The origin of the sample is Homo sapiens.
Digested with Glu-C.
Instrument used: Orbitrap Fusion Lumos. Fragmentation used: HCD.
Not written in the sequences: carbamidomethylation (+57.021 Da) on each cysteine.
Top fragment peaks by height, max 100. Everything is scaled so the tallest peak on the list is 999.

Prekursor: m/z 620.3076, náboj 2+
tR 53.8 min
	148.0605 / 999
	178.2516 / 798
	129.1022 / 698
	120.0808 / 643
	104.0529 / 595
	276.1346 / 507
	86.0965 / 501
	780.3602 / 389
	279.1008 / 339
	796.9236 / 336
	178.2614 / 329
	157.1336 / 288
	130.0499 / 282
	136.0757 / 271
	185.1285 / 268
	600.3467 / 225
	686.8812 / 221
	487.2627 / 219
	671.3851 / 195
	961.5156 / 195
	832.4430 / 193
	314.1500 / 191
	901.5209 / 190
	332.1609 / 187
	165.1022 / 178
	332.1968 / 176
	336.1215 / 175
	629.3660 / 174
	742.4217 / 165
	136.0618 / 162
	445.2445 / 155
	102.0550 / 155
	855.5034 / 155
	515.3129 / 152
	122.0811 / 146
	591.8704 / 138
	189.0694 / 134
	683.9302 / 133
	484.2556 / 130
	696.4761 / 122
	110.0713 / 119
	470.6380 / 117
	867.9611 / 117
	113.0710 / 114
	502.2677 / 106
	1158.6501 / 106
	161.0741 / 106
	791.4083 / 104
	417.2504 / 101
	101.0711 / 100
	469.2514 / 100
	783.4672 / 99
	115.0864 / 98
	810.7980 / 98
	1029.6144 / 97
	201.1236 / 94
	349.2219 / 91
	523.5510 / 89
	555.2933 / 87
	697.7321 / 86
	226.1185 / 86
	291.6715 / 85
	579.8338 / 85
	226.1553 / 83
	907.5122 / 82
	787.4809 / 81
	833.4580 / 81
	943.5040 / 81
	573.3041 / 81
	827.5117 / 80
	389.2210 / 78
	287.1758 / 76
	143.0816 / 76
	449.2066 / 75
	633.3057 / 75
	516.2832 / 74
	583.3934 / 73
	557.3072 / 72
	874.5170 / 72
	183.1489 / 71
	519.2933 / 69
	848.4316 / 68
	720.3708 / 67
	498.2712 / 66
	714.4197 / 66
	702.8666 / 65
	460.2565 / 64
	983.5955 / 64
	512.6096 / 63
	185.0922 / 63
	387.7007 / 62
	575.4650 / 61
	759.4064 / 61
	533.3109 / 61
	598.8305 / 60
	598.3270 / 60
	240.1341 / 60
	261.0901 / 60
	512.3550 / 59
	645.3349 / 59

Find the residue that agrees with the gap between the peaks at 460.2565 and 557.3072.
The residue mass of proline (P) is 97.0528, which matches the gap of 97.0507.

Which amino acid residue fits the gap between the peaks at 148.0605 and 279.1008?
A difference of 131.0403 is observed; it matches methionine (M), residue mass 131.0405.

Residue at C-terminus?
Glutamate (E).

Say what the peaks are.
148.06 is y1; 279.10 is y2; 336.12 is y3; 449.21 is y4; 780.36 is y7; 185.13 is b2; 332.20 is b3; 460.26 is b4; 557.31 is b5; 791.41 is b7; 961.52 is b9; 130.05 is y1-H2O; 261.09 is y2-H2O; 943.50 is b9-H2O; 157.13 is a2; 314.15 is internal PSF-H2O; 332.16 is internal PSF; 389.22 is internal LFQ; 445.24 is internal PSFL; 502.27 is internal PSFLG; 633.31 is internal PSFLGM; 86.10 is immonium L/I; 101.07 is immonium Q; 102.06 is immonium E; 104.05 is immonium M; 120.08 is immonium F

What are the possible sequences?
1. ALFQPSFLGME, probability 0.99

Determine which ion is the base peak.
That's y1 at m/z 148.0605, in other words the last residue (E), charge 1+.

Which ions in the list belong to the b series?
b2, b3, b4, b5, b7 and b9.

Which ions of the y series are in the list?
y1, y2, y3, y4 and y7.